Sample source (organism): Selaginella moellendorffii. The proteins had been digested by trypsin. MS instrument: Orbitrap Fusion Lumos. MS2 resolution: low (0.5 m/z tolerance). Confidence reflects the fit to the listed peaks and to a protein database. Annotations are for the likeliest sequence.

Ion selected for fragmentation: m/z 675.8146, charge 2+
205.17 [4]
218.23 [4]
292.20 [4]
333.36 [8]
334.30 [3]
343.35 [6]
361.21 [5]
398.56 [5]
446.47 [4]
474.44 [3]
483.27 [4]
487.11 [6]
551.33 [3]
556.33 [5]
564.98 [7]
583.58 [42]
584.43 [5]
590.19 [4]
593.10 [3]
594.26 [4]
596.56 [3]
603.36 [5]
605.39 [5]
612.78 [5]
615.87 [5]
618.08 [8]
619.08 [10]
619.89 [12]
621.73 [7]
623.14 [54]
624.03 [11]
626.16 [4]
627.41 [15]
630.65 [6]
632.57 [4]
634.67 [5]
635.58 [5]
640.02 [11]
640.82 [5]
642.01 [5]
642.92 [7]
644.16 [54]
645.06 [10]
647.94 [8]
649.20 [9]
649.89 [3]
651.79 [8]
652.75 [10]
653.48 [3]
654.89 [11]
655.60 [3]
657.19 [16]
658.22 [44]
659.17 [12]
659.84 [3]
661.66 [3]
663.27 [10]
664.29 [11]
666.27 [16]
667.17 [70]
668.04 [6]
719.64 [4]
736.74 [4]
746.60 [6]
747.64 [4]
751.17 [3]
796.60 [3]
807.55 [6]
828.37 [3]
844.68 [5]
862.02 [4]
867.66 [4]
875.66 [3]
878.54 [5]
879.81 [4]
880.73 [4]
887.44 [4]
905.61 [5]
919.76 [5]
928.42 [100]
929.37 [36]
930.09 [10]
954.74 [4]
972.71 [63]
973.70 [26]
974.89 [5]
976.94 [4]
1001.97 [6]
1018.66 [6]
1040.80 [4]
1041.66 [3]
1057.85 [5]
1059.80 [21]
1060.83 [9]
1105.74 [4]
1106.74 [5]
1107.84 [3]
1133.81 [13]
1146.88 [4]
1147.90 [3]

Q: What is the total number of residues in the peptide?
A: 13 residues in total.

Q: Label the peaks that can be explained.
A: 218.23 [y2], 333.36 [y3], 446.47 [y4], 632.57 [y6], 746.60 [y7], 875.66 [y8], 972.71 [y9], 1059.80 [y10], 1146.88 [y11], 205.17 [b2], 292.20 [b3], 605.39 [b6], 905.61 [b9], 1018.66 [b10], 1133.81 [b11], 954.74 [y9-H2O], 667.17 [parent-H2O²⁺], 973.70 [y9 isotope], 1060.83 [y10 isotope], 1147.90 [y11 isotope]

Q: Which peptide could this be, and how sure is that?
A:
  M[Oxidation]GSSPENSVIDAK 99%

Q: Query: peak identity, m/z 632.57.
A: Peak m/z 632.57 -> y6: the last 6 residues (SVIDAK), charge 1+.

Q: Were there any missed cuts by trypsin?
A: There are none.

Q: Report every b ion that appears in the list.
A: b2, b3, b6, b9, b10 and b11.

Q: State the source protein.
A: long-chain-alcohol oxidase (SELMODRAFT_116855, D8SH84), residues 596 to 608 (other genes whose proteins hold it: 2).